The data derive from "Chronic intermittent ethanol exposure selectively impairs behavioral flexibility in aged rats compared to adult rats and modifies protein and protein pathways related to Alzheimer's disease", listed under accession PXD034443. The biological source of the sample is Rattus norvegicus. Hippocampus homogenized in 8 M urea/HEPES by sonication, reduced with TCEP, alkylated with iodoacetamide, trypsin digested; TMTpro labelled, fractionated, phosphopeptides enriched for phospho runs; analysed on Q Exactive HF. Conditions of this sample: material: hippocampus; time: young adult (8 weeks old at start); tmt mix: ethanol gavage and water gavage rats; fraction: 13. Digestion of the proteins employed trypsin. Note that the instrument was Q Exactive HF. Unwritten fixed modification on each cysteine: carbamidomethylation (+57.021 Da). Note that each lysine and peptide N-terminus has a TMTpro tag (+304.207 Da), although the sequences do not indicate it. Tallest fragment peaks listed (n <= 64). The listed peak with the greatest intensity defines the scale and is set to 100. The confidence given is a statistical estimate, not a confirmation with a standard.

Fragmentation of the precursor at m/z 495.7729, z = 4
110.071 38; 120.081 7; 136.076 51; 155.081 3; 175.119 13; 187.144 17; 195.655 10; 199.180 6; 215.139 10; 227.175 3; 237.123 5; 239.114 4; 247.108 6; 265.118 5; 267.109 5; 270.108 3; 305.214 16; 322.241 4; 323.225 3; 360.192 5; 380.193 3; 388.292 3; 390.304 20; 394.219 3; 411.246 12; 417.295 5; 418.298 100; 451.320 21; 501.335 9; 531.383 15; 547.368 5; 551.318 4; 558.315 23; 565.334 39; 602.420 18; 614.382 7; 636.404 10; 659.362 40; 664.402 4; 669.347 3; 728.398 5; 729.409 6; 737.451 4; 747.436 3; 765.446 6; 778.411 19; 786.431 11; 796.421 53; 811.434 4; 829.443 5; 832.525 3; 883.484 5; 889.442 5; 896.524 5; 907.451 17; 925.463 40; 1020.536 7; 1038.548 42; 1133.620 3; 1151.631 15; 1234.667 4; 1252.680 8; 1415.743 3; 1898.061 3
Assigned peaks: 175.119 is y1 +R, 411.246 is y3 +HV, 558.315 is y4 +F, 659.362 is y5 +T, 796.421 is y6 +H, 925.463 is y7 +E, 1038.548 is y8 +L, 1151.631 is y9 +I, 1252.680 is y10 +T, 1415.743 is y11 +Y, 418.298 is b1 +I, 565.334 is b2 +M(ox), 728.398 is b3 +Y, 829.443 is b4 +T, 394.219 is y3-17, 778.411 is y6-18, 907.451 is y7-18, 1020.536 is y8-18, 1133.620 is y9-18, 1234.667 is y10-18, 501.335 is b2-64, 664.402 is b3-64, 765.446 is b4-64, 811.434 is b4-18, 390.304 is a1, 187.144 is internal TI-28, 199.180 is internal IL-28, 215.139 is internal TI, 227.175 is internal IL, 237.123 is internal YT-28, 239.114 is internal HT, 247.108 is internal YT-18, 265.118 is internal YT, 267.109 is internal EH, 380.193 is internal LEH, 110.071 is imm. H, 120.081 is imm. F, 136.076 is imm. Y, 305.214 is cleaved tag
First choice: IM(ox)YTILEHTFHVR
Match confidence: 99%
Calculated mass: 1979.0623 Da | Mass error: +0.1 ppm | Bond coverage: 11 of 12 | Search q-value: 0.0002 | Protein's organism: Rattus norvegicus | Residues the ladder does not order: H11-V12